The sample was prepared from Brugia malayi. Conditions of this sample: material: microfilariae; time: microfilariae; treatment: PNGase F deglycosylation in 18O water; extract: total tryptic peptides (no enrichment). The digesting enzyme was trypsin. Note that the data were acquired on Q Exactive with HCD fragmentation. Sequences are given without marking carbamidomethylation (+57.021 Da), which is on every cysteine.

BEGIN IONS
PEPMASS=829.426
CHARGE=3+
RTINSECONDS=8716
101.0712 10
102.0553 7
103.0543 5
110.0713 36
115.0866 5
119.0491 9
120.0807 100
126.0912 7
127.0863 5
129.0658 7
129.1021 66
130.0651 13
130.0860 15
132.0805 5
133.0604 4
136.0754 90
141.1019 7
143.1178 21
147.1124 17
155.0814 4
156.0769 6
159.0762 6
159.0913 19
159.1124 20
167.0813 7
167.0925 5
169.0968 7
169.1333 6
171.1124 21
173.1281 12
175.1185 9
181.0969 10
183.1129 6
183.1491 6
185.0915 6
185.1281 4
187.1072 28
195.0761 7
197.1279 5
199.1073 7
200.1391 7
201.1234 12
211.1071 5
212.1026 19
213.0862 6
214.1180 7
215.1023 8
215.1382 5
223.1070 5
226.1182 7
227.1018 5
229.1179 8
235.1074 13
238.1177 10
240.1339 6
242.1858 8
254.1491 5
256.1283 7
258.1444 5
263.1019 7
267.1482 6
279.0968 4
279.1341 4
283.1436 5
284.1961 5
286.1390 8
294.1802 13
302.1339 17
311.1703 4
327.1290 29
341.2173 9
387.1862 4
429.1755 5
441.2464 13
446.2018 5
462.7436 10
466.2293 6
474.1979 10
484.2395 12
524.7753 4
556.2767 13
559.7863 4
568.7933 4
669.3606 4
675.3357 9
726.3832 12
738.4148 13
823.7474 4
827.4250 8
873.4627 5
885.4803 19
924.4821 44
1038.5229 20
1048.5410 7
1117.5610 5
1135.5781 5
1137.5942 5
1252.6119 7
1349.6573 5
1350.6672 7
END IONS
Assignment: GLLKPNDFYSVDVNPTGIDFFK (very high)
Mods: none
Molecular formula: C117H172N26O34
Calculated monoisotopic mass: 2485.2529 Da
Matched intensity: 71%
Backbone bonds with an ion: 17 of 21
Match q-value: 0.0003
Protein's organism: Brugia malayi
Interpreted peaks: {"y_1": 147.1124, "y_2": 294.1802, "y_3": 441.2464, "y_4": 556.2767, "y_5": 669.3606, "y_6": 726.3832, "y_7": 827.4250, "y_8": 924.4821, "y_8++": 462.7436, "y_9": 1038.5229, "y_10": 1137.5942, "y_11": 1252.6119, "b_2": 171.1124, "b_3": 284.1961, "b_7": 738.4148, "b_8": 885.4803, "b_9": 1048.5410, "b_9++": 524.7753, "b_10": 1135.5781, "b_12": 1349.6573, "b_12++": 675.3357, "y_1-H2O": 129.1021, "y_1-NH3": 130.0860, "b_10-H2O": 1117.5610, "b_10-NH3++": 559.7863, "a_2": 143.1178, "p-NH3+++": 823.7474, "int(TG)": 159.0762, "int(SV-CO)": 159.1124, "int(SV-H2O)": 169.0968, "int(PT-H2O)": 181.0969, "int(SV)": 187.1072, "int(PT)": 199.1073, "int(ID-CO)": 201.1234, "int(PN)": 212.1026, "int(VN)": 214.1180, "int(VD)": 215.1023, "int(ID)": 229.1179, "int(DF-CO)": 235.1074, "int(PTG-H2O)": 238.1177, "int(LK)": 242.1858, "int(PTG)": 256.1283, "int(DF)": 263.1019, "int(GID)": 286.1390, "int(SVD)": 302.1339, "int(VNP)": 311.1703, "int(PND)": 327.1290, "int(TGID)": 387.1862, "int(PNDF)": 474.1979, "int(PTGID)": 484.2395, "F immonium": 120.0807, "Y immonium": 136.0754, "b_12 isotope": 1350.6672}